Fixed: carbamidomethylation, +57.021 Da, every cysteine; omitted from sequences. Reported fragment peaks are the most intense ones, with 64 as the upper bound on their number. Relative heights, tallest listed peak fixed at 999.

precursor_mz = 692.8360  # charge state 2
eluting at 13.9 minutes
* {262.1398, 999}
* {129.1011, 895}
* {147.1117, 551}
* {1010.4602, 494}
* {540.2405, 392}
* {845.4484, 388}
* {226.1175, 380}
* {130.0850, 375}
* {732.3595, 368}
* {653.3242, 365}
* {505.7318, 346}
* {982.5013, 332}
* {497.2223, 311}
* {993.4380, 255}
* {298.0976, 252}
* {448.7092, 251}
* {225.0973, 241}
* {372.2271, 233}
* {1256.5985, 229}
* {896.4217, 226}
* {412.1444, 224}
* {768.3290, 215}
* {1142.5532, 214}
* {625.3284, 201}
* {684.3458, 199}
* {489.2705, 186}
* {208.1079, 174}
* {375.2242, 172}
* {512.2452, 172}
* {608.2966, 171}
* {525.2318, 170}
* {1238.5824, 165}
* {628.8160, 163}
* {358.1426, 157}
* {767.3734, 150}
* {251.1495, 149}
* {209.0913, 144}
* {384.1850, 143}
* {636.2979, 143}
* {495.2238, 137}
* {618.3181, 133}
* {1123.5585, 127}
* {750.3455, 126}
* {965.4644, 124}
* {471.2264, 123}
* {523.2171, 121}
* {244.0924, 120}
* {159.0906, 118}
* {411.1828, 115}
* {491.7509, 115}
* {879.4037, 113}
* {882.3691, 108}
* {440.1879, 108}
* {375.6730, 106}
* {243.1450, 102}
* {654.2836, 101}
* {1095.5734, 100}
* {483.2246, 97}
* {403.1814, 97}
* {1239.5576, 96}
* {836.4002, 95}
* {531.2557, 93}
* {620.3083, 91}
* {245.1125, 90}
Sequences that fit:
#1 KNCHLNENIDK (confidence 99%)
Elemental formula: C56H93N19O20S | Mass error: +0.7 ppm | Share of listed intensity explained: 72% | Bonds covered: 10 of 10 | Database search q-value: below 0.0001 | Source protein: Isopentenyl-diphosphate Delta-isomerase 1 (Idi1, P58044) | Position in protein: 37-47 | Protein's organism: Mus musculus
Matched peaks:
130.0850  y_1-NH3
147.1117  y_1
226.1175  b_2-NH3
243.1450  b_2
245.1125  y_2-NH3
262.1398  y_2
298.0976  int CH
375.2242  y_3
375.6730  b_6-NH3++
384.1850  b_6++
403.1814  b_3
411.1828  int CHL
412.1444  int NCH
440.1879  b_7-NH3++
448.7092  b_7++
471.2264  int LNEN
489.2705  y_4
491.7509  y_8++
497.2223  b_8-NH3++
505.7318  b_8++
512.2452  a_4
523.2171  b_4-NH3
525.2318  int NCHL
540.2405  b_4
618.3181  y_5
625.3284  a_5
636.2979  b_5-NH3
653.3242  b_5
732.3595  y_6
750.3455  b_6-NH3
767.3734  b_6
845.4484  y_7
896.4217  b_7
965.4644  y_8-NH3
982.5013  y_8
993.4380  b_8-NH3
1010.4602  b_8
1123.5585  b_9
1142.5532  y_9
1238.5824  b_10
1239.5576  y_10-NH3
1256.5985  y_10

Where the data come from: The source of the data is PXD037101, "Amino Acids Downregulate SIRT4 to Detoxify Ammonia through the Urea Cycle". The sample derives from Mus musculus. Experimental condition: material: liver; extract: carbamyl-lysine peptide immunoenrichment. The sample was digested using trypsin. MS/MS on Orbitrap Fusion Lumos, fragmentation by HCD.